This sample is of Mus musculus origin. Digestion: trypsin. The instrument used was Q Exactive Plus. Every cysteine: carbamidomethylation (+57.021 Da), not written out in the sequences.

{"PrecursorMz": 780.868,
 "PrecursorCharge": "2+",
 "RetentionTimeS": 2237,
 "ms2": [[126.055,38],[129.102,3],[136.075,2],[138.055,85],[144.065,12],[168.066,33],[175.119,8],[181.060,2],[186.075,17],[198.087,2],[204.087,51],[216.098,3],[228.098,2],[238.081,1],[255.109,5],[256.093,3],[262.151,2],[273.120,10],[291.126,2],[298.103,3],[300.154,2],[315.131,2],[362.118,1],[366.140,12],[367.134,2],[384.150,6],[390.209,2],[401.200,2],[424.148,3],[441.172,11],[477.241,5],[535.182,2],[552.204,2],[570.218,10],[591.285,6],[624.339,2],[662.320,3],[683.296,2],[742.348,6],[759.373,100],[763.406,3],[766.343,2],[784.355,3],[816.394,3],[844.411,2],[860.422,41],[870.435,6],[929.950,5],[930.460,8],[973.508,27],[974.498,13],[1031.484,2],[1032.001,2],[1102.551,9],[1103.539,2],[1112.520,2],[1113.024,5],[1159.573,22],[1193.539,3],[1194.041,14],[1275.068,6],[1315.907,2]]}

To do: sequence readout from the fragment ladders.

Precursor: m/z 780.868; charge: 2+; neutral mass: 1559.721 Da.

The y series goes from the C-terminus, and its starting value is water plus a proton (19.018):
y1 175.119: +156.101 = R
y2 262.151: +87.032 = S
y3 390.209: +128.058 = Q
y4 477.241: +87.032 = S
y5 591.285: +114.044 = N
y6 662.320: +71.035 = A
y7 759.373: +97.053 = P
y8 860.422: +101.049 = T
y9 973.508: +113.086 = L/I
y10 1102.551: +129.043 = E
y11 1159.573: +57.022 = G
Delta mass, final y ion to intact peptide (MH+): 401.16 = a gap, left open

Partial sequence: <401.16>GELTPANSQSR. Leu and Ile weigh the same, so both are written L.

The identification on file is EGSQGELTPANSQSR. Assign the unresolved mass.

401.16: EGSQ, 401.155 by calculation
Its calculated mass is 1559.718 Da, and the precursor gives 1559.721.

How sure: 99%
Peak assignments:
175.119  y1
262.151  y2
390.209  y3
477.241  y4
591.285  y5
662.320  y6
759.373  y7
860.422  y8
973.508  y9
1102.551  y10
1159.573  y11
742.348  y7-NH3
256.093  b3-H2O
384.150  b4-H2O
441.172  b5-H2O
570.218  b6-H2O
683.296  b7-H2O
784.355  b8-H2O
198.087  internal SQ-H2O
216.098  internal SQ
255.109  internal GSQ-H2O
273.120  internal GSQ
300.154  internal GEL
315.131  internal QGE